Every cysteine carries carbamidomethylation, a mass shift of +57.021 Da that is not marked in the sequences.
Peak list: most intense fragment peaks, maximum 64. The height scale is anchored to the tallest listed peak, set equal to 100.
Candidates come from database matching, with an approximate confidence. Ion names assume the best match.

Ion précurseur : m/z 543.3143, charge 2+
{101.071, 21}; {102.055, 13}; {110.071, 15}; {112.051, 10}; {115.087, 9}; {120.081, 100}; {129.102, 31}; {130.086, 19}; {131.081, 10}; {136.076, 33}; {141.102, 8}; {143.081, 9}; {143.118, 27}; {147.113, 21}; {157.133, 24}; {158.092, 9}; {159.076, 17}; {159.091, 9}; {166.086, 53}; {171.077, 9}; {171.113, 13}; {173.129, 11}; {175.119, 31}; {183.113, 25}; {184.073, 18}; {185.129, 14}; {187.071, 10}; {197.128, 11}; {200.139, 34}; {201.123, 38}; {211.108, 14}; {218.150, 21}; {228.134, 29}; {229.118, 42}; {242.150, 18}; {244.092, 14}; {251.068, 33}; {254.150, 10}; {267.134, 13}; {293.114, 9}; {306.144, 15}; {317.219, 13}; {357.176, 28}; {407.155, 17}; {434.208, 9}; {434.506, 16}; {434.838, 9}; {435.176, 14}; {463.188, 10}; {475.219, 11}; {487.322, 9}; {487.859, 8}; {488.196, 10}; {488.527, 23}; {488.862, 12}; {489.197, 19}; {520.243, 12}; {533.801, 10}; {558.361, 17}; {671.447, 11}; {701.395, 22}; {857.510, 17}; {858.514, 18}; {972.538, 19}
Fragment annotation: {"147.113": "y1 +K", "218.150": "y2 +A", "317.219": "y3 +V", "487.322": "y5 +GL", "558.361": "y6 +A", "671.447": "y7 +L", "857.510": "y9 +AD", "972.538": "y10 +D", "229.118": "b2 +ID", "129.102": "y1-H2O", "130.086": "y1-NH3", "200.139": "y2-H2O", "211.108": "b2-H2O", "201.123": "a2", "858.514": "y9 M+1"}
Assignment: IDADLAGLVAK - very high, 99%
Explained intensity: 27%
Bond coverage: 8 of 10
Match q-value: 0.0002
Protein's organism: Chlorella vulgaris
Order not fixed by the main ion series: A3-D4, G7-L8

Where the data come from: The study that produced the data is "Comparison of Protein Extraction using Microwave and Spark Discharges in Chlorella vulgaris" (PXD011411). The sample derives from Chlorella vulgaris. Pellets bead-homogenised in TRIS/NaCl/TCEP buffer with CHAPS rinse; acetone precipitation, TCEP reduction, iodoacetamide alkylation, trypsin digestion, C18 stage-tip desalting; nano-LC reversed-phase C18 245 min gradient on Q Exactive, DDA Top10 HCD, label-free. The sample: material: whole cells; treatment: spark discharge; extract: pellet; time: directly processed. Protein digestion was performed with trypsin. Precursors were fragmented using HCD; instrument: Q Exactive.